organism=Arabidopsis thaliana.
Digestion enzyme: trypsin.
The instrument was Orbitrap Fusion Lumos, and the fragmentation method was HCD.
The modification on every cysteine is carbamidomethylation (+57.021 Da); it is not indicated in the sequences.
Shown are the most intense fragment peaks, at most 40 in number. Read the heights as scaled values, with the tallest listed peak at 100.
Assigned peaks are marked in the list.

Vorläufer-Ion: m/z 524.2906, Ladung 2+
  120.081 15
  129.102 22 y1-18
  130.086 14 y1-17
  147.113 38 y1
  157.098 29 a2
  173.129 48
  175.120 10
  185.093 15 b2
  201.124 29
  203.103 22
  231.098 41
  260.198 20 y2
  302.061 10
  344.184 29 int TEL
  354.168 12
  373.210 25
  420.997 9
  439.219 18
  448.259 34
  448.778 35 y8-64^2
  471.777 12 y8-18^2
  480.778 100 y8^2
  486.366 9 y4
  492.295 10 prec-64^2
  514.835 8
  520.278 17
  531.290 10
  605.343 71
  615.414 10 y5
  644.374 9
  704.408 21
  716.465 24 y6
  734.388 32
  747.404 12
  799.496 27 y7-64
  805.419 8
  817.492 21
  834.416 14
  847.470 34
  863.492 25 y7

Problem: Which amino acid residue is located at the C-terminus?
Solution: Lysine [K].

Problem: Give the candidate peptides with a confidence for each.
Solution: SPM(ox)TELLLK (prob. 99%)

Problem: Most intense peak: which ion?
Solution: m/z 480.778: y8^2, the last 8 residues (PMTELLLK), charge 2+.

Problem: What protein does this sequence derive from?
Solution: Peroxisomal fatty acid beta-oxidation multifunctional protein AIM1 (AIM1, Q9ZPI6), residues 562 to 570; the same sequence is also encoded elsewhere (other genes: 1).

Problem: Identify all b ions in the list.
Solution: b2.